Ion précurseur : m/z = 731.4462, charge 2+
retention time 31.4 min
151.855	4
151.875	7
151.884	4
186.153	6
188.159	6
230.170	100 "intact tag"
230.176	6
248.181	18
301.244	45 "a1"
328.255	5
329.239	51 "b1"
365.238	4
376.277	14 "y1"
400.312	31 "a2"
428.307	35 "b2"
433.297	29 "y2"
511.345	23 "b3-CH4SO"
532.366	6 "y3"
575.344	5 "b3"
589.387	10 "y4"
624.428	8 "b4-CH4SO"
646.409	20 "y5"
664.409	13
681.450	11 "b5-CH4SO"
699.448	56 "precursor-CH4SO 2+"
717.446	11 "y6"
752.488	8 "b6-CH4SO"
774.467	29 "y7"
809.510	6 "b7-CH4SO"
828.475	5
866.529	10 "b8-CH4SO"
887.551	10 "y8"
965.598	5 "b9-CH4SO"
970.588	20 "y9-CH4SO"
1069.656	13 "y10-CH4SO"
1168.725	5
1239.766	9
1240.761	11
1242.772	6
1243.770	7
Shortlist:
1) [+229.1629]-VVM[+15.9949]LGAGGVGK[+229.1629] | 99%
Elemental formula: C59[13C]8H118N14[15N]2O17S | Calculated mass: 1460.8791 Da | Share of listed intensity explained: 83% | Backbone bonds with an ion: 10 of 10

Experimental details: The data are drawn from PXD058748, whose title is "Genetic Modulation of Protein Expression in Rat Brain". Species: Rattus norvegicus. The sample: material: whole brain. The proteins had been digested by trypsin. The measurements used Orbitrap Fusion as the mass spectrometer and HCD for fragmentation.